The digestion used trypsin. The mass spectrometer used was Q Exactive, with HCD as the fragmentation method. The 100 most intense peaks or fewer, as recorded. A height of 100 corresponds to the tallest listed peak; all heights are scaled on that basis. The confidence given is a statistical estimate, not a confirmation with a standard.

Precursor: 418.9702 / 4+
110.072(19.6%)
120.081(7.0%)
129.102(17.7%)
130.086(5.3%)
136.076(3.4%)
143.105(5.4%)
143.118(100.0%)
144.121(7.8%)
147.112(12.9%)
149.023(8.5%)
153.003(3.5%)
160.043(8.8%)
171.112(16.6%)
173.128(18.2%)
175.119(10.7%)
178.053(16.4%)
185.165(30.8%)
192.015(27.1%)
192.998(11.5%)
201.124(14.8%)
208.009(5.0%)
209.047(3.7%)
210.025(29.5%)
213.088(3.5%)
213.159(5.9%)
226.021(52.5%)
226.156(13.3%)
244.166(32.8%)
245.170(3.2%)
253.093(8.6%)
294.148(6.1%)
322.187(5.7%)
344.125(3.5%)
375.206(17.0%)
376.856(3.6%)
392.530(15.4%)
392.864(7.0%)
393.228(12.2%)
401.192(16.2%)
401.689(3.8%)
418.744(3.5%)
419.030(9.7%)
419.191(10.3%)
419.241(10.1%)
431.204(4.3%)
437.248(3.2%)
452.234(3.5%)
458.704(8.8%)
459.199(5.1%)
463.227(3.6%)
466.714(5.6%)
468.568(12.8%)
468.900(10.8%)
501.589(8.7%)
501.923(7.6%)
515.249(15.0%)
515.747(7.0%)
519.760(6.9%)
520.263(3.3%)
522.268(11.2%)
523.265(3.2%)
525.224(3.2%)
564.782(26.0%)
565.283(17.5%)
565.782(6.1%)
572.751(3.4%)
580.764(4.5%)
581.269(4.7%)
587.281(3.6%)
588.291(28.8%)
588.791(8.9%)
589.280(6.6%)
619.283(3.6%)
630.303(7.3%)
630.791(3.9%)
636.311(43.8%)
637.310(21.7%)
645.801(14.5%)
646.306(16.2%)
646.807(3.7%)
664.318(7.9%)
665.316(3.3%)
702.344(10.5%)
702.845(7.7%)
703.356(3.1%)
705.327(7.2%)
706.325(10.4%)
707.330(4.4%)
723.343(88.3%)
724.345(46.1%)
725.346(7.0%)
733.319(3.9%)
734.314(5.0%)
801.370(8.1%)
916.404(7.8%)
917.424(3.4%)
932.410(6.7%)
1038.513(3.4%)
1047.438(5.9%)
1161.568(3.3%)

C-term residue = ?
Residue: lysine (K).

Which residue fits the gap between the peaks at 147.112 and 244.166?
Peak-to-peak difference 97.054; matches proline (P), residue mass 97.053.

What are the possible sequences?
1) GLVLDHGTRHPDMPK, near certain, 99%

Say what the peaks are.
immonium H: 110.072
y1-H2O: 129.102
y1-NH3: 130.086
a2: 143.118
a2 M+1: 144.121
y1: 147.112
b2: 171.112
y2-H2O: 226.156
y2: 244.166
y2 M+1: 245.170
y5 2+: 294.148
internal PDM: 344.125
y3: 375.206
y10 3+: 392.530
y10 3+ M+1: 392.864
internal HGTR: 452.234
y12 3+: 468.568
y12 3+ M+1: 468.900
y13 3+: 501.589
y13 3+ M+1: 501.923
y9 2+: 519.760
y9 2+ M+1: 520.263
y5: 587.281
y10 2+: 588.291
y10 2+ M+1: 588.791
y11 2+: 645.801
y11 2+ M+1: 646.306
y11 2+ M+2: 646.807
y12 2+: 702.344
y12 2+ M+1: 702.845
y6-H2O: 706.325
y6-H2O M+1: 707.330
y9: 1038.513